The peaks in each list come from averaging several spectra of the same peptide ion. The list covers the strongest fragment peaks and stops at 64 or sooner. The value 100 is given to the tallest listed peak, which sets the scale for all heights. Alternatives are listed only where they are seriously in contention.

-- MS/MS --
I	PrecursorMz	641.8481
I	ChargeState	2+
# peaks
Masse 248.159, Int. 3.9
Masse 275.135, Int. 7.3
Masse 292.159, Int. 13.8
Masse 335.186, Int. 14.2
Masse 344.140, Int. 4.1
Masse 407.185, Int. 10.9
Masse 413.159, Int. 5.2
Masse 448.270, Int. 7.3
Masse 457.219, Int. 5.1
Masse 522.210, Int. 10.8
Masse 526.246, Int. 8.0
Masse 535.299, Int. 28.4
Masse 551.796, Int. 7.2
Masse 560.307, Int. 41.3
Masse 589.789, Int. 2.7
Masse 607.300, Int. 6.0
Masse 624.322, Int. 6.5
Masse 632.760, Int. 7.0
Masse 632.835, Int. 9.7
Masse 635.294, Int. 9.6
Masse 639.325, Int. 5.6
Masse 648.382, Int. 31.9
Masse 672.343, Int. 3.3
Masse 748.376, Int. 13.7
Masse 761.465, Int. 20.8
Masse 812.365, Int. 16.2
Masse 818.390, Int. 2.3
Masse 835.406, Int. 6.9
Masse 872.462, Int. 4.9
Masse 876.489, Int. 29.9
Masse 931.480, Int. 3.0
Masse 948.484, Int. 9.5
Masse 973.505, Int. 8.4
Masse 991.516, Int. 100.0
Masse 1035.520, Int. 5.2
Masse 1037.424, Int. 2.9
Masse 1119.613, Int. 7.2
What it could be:
1. YKDDLLSISTK (99%)
Backbone bonds with an ion: 9 of 10
Fragment ions:
* 248.16 = y2
* 275.14 = b2-NH3
* 292.16 = b2
* 335.19 = y3
* 344.14 = int DDL
* 407.19 = b3
* 448.27 = y4
* 457.22 = int DDLL
* 522.21 = b4
* 535.30 = y5
* 551.80 = y10-NH3^2
* 560.31 = y10^2
* 607.30 = a5
* 632.84 = prec-H2O^2
* 635.29 = b5
* 648.38 = y6
* 748.38 = b6
* 761.47 = y7
* 835.41 = b7
* 876.49 = y8
* 948.48 = b8
* 973.51 = y9-H2O
* 991.52 = y9
* 1035.52 = b9
* 1119.61 = y10

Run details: Sample species: Zea mays. Spectra were acquired by CID fragmentation.